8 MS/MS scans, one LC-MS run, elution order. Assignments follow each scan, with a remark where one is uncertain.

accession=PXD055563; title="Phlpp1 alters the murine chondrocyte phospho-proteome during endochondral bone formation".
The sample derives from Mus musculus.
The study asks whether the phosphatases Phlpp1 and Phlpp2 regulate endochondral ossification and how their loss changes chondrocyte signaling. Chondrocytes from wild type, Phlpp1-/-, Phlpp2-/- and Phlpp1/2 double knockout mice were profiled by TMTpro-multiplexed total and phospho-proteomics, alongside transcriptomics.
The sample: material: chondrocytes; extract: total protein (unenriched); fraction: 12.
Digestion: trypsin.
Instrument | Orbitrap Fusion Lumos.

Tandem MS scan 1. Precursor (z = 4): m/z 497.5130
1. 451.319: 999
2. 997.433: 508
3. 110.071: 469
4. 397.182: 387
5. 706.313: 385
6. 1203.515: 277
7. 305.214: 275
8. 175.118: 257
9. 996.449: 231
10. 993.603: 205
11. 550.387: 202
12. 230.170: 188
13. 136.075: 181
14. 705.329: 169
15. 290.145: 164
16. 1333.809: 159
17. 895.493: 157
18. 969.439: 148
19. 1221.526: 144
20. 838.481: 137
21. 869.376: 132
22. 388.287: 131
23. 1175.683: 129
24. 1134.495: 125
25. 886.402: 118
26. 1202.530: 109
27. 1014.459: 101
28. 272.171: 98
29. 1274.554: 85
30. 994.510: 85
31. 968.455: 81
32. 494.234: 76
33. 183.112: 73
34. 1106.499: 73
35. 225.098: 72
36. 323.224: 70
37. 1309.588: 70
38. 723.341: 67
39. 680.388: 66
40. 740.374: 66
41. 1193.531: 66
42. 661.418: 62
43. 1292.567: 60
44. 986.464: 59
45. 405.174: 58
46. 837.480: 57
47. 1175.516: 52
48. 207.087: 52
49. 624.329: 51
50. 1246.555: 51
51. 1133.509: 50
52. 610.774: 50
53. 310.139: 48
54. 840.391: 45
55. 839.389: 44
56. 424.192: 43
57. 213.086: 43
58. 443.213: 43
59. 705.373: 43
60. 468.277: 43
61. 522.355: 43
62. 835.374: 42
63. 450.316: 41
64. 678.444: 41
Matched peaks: y1 451.319; y2 550.387; y3 678.444; b6 723.341; b7 886.402; b8 1014.459; b11 1309.588; y3-NH3 661.418; b3-NH3 397.182; b4-NH3 494.234; b6-H2O 705.329; b6-NH3 706.313; b7-NH3 869.376; b8-H2O 996.449; b8-NH3 997.433; b9-H2O 1133.509; b9-NH3 1134.495; b10-NH3 1221.526; b10-H2O 2+ 610.774; b11-NH3 1292.567; a8 986.464; internal-HS-H2O 207.087; internal-PD 213.086; internal-HS 225.098; internal-PPD 310.139; internal-QHSA 424.192; immonium H 110.071; immonium Y 136.075; intact tag 305.214
Possible sequences:
- QERPPDYQHSAQVK(tmtpro), 0.90

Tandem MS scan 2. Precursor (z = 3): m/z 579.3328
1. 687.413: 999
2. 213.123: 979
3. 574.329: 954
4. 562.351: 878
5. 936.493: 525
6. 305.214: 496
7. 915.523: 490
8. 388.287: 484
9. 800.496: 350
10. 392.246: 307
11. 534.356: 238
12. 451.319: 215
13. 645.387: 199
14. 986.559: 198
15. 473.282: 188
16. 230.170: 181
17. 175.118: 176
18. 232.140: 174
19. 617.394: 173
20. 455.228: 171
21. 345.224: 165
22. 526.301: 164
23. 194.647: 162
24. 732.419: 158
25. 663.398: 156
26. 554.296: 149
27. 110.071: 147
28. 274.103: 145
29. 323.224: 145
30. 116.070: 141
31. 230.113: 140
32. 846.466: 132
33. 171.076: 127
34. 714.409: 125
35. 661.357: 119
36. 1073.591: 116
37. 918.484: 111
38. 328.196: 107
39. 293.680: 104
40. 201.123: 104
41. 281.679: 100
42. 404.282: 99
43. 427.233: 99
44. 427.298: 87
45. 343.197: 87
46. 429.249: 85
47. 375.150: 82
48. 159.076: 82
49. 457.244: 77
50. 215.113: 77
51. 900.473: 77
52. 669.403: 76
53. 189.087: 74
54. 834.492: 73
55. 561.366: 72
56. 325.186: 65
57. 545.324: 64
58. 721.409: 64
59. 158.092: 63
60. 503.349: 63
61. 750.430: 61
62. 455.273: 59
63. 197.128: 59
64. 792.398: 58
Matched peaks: y1 175.118; y2 232.140; y3 345.224; y4 473.282; y5 574.329; y6 687.413; y7 800.496; y8 915.523; y9 986.559; y10 1073.591; b2 562.351; b2 2+ 281.679; b3 663.398; b4 750.430; b6 936.493; y1-NH3 158.092; y2-NH3 215.113; y3-NH3 328.196; y4-H2O 455.273; y6-H2O 669.403; b2-NH3 545.324; b3-H2O 645.387; b4-H2O 732.419; b6-H2O 918.484; a2 534.356; internal-SA 159.076; internal-TS-H2O 171.076; internal-TS 189.087; internal-TQ 230.113; internal-SAD 274.103; internal-LTQ-H2O 325.186; internal-LTQ 343.197; internal-TSAD 375.150; intact tag 305.214
Possible sequences:
- K(tmtpro)ETSADILTQIGR, 0.65
- (tmtpro)-KETSADILTQIGR, 0.35
These differ only in where the modification sits.

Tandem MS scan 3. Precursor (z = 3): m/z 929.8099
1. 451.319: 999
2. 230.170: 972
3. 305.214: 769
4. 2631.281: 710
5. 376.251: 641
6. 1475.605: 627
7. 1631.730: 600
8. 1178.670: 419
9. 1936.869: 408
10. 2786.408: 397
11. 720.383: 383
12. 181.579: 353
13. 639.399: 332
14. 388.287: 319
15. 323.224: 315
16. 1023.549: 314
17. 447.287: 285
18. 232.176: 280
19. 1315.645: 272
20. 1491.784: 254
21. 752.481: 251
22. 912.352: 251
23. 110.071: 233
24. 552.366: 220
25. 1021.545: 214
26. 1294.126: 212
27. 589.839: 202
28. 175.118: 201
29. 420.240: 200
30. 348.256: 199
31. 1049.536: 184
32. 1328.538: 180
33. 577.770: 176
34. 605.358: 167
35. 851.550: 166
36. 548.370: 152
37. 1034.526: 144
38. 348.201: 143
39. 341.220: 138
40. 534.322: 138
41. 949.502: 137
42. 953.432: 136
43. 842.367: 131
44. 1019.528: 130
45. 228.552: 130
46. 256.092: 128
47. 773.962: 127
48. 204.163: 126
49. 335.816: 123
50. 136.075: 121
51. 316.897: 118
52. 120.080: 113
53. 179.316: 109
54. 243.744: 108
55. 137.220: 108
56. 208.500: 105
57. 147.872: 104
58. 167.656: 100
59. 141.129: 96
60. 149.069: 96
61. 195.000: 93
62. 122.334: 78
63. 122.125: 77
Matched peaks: y1 451.319; y2 552.366; y3 639.399; y4 752.481; y5 851.550; y11 1491.784; y17 2+ 1034.526; b1 376.251; b2 447.287; b3 534.322; b4 605.358; b5 720.383; b14 1631.730; b17 1936.869; a1 348.256; immonium F 120.080; intact tag 305.214
Possible sequences:
- (tmtpro)-AASADSTTEGTPTDGFTVLSTK(tmtpro) + a sodium ion in place of a proton (+21.982 Da) (site open), 0.90

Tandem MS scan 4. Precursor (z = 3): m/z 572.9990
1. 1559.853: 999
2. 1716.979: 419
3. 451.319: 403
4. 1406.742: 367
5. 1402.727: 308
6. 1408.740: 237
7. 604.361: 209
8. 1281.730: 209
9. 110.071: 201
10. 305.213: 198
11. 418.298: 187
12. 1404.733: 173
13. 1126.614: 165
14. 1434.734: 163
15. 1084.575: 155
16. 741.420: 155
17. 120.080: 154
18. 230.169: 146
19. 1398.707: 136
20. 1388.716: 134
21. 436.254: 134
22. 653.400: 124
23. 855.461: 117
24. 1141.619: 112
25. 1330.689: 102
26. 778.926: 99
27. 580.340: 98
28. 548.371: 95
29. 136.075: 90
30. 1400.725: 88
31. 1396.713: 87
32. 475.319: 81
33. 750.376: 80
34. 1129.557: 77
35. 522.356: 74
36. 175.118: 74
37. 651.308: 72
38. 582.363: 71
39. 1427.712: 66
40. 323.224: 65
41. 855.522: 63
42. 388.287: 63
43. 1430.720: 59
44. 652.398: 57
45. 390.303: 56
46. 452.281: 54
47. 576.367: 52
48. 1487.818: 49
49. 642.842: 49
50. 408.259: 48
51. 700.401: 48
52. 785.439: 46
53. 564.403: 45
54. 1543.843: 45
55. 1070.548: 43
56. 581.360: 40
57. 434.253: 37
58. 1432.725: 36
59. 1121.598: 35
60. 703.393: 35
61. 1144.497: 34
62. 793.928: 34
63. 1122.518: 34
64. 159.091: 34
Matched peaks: y1 451.319; y2 548.371; y9 1281.730; b1 436.254; b7 1070.548; a1 408.259; precursor 1716.979; intact tag 305.213
Possible sequences:
- (tmtpro)-MPSLEVSVPK(tmtpro) and a sodium ion in place of a proton (+21.982 Da), position not fixed by the fragments, 0.30

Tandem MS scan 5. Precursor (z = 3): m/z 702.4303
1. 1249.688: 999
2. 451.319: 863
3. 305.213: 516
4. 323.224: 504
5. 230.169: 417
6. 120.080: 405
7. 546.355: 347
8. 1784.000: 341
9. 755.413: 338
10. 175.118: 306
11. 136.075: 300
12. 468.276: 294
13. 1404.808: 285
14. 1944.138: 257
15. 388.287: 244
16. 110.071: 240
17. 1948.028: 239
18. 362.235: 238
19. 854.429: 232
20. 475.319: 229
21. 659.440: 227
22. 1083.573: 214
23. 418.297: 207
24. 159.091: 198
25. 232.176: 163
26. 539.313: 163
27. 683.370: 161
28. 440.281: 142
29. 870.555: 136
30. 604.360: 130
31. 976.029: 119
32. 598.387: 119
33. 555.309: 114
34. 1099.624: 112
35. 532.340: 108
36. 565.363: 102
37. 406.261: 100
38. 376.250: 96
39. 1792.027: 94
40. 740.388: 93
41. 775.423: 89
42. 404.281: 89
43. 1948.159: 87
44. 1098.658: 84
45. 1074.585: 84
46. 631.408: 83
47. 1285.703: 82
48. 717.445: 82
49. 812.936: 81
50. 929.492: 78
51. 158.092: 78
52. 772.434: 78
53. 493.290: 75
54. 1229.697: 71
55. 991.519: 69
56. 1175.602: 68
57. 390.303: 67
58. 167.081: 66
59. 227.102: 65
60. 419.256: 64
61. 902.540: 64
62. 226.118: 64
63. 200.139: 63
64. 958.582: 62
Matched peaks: y1 451.319; y2 598.387; b1 362.235; b2 475.319; b3 546.355; b4 659.440; b6 902.540; b8 1074.585; immonium F 120.080; immonium W 159.091; intact tag 305.213
Possible sequences:
- (tmtpro)-GIALWGGDK(tmtpro)FK(tmtpro) at M+1, 0.99

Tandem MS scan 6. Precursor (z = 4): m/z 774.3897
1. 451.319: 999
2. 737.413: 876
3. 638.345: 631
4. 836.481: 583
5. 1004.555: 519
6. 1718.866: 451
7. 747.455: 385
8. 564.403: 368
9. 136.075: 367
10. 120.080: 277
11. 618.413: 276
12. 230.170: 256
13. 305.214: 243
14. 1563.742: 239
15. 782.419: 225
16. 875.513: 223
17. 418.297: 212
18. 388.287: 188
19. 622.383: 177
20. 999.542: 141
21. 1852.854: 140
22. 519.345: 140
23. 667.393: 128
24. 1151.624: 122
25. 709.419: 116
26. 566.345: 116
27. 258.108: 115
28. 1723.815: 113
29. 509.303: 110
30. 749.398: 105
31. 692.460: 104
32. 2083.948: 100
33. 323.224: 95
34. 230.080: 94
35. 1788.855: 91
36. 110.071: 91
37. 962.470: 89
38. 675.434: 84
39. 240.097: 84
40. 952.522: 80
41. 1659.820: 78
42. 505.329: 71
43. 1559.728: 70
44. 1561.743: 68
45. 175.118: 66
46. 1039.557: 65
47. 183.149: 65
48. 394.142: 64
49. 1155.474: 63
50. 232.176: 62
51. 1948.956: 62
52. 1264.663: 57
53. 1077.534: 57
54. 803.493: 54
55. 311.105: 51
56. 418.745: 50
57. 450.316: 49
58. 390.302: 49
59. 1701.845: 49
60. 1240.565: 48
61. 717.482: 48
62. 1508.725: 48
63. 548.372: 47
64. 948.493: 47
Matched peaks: y1 451.319; y2 564.403; y3 692.460; y9 1508.725; y11 1718.866; y13 1948.956; b2 509.303; b3 638.345; b4 737.413; b5 836.481; b6 999.542; b12 1701.845; b13 1852.854; y3-NH3 675.434; y4-NH3 803.493; b13-CH4SO 1788.855; a4 709.419; internal-YM(ox) 311.105; immonium F 120.080; immonium Y 136.075; intact tag 305.214
Possible sequences:
- (tmtpro)-GFEVVYM(ox)TEPIDEYC(cam)VQQLK(tmtpro) + a sodium ion in place of a proton (+21.982 Da) (site open), 0.75
- (tmtpro)-GFEVVYMTEP(ox)IDEYC(cam)VQQLK(tmtpro) and a sodium ion in place of a proton (+21.982 Da), position not fixed by the fragments, 0.15
These differ only in where the modification sits.

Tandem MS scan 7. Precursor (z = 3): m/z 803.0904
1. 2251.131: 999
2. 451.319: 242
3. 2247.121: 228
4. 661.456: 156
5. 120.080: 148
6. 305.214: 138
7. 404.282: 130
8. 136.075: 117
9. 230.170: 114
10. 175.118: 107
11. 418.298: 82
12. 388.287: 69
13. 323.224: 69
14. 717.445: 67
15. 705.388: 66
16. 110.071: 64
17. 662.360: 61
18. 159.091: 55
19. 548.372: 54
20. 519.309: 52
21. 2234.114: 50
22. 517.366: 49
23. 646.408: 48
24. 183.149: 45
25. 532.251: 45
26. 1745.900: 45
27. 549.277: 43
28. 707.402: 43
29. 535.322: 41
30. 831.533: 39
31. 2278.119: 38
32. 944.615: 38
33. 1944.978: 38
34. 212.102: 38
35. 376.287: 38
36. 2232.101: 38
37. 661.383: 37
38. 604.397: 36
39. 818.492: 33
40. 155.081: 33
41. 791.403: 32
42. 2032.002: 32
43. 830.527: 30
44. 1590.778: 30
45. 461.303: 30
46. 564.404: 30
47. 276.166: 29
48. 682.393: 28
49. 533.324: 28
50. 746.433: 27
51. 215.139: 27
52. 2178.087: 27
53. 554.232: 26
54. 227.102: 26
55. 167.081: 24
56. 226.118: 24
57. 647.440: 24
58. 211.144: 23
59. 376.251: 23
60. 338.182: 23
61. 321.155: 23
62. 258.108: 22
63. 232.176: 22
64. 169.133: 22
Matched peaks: y1 175.118; y2 338.182; y4 549.277; y5 662.360; y6 791.403; y15 1944.978; y16 2032.002; b1 376.251; b4 707.402; b12 1745.900; y2-NH3 321.155; y4-NH3 532.251; immonium F 120.080; immonium Y 136.075; intact tag 305.214
Possible sequences:
- (tmtpro)-ASPFLLQYIQEEIPNYR and a sodium ion in place of a proton (+21.982 Da), position not fixed by the fragments, 0.75

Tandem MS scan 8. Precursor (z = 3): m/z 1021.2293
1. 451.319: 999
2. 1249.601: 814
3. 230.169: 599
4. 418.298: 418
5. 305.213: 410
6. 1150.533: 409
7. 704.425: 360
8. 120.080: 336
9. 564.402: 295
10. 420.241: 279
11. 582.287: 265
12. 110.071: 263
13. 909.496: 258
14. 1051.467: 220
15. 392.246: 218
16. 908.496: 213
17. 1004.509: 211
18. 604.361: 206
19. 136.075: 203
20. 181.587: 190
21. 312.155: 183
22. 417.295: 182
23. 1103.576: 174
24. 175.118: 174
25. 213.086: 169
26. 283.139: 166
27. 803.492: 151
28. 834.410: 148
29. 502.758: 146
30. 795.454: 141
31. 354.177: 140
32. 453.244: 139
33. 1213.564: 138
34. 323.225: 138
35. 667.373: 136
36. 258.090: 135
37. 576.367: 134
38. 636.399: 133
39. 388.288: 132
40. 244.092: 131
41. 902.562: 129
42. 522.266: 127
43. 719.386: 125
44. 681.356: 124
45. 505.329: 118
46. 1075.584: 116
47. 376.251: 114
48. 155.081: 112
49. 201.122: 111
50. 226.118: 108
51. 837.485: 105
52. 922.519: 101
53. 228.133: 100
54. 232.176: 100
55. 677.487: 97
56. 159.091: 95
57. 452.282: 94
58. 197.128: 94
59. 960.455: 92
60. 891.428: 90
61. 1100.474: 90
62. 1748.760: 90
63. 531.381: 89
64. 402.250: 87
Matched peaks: y1 451.319; y2 564.402; y3 677.487; b1 420.241; b3 604.361; b4 719.386; b5 834.410; b6 891.428; b7 1051.467; b8 1150.533; b9 1249.601; a1 392.246; a3 576.367; internal-PGA 226.118; internal-GAV 228.133; internal-PGAG 283.139; internal-PGAGA 354.177; internal-PGAGAV 453.244; intact tag 305.213
Possible sequences:
- (tmtpro)-N(deam)AIDDGC(cam)VVPGAGAVEVALAEALIK(tmtpro), 0.90